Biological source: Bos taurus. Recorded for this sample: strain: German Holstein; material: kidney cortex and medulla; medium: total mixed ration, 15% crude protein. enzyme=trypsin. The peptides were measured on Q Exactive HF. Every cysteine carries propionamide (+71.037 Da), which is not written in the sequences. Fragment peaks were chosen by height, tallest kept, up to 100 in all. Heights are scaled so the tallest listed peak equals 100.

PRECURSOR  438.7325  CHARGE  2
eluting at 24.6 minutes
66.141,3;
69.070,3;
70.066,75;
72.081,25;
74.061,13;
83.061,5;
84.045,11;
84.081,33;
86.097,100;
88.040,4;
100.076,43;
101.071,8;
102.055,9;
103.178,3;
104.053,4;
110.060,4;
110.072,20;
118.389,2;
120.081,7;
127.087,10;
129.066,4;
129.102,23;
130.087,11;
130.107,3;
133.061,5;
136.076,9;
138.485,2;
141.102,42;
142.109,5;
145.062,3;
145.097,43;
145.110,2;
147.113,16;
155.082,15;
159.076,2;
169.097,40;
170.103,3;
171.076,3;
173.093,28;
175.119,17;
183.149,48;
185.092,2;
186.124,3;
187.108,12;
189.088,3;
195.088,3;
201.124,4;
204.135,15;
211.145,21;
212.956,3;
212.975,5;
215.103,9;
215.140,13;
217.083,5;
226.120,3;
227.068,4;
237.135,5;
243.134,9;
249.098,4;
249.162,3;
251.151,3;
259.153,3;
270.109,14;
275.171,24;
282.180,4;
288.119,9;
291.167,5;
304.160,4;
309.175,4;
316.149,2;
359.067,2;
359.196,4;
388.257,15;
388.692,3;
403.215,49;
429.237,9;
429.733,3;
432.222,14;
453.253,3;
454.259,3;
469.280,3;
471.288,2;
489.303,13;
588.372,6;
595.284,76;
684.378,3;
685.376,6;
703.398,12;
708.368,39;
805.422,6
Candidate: APIYQER (0.99)
Modified residues: none | Formula: C39H61N11O12 | Precursor error: +0.4 ppm | Share of listed intensity explained: 49% | Backbone bonds with an ion: 6 of 6 | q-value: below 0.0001 | Taxon: Bos taurus | Neutral mass: 875.450 Da
Assigned peaks: y1+ = 175.119 | y2+ = 304.160 | y3+ = 432.222 | y4+ = 595.284 | y5+ = 708.368 | y6+ = 805.422 | y6++ = 403.215 | b2+ = 169.097 | b3+ = 282.180 | a2+ = 141.102 | int(PI-CO) = 183.149 | int(PI) = 211.145 | imm(P) = 70.066 | imm(E-H2O) = 84.045 | imm(L/I) = 86.097 | imm(Q) = 101.071 | imm(E) = 102.055 | imm(Y) = 136.076